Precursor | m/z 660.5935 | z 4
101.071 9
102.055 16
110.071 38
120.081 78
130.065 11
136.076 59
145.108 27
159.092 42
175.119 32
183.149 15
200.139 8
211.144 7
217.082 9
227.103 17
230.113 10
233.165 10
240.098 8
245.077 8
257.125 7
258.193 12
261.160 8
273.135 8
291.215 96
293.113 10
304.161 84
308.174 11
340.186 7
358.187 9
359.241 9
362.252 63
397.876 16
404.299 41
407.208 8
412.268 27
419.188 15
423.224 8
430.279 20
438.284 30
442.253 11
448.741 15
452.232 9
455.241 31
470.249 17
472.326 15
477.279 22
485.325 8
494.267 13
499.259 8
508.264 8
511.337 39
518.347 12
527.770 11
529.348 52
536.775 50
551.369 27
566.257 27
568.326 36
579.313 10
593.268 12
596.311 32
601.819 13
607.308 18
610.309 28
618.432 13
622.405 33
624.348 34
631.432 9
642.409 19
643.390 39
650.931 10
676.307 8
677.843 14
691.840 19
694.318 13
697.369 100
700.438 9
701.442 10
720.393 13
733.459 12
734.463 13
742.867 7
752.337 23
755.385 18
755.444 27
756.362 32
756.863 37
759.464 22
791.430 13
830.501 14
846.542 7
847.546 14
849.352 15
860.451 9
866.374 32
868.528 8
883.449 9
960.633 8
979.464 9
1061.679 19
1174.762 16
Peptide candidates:
* [iTRAQ4plex]-YFIEPLSSENLDEQAHALFK[iTRAQ4plex] (almost certain)
Mass error: -2.8 ppm
Bond coverage: 11 of 19
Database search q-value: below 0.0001
Order not fixed by the main ion series: P5-L11, D12-Q14
Peaks accounted for: 291.215 -> y1 | 438.284 -> y2 | 551.369 -> y3 | 622.405 -> y4 | 759.464 -> y5 | 830.501 -> y6 | 601.819 -> y9^2+ | 308.174 -> b1 | 455.241 -> b2 | 568.326 -> b3 | 697.369 -> b4 | 340.186 -> internal-IEP | 101.071 -> imm(Q) | 102.055 -> imm(E) | 110.071 -> imm(H) | 120.081 -> imm(F) | 136.076 -> imm(Y) | 145.108 -> tag ion

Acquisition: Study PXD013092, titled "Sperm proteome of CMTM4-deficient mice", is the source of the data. organism=Mus musculus. Conditions of this sample: material: sperm; itraq mix: Cmtm4 knockout and wild type. Peptides were produced with trypsin as the protease. Measured on Q Exactive.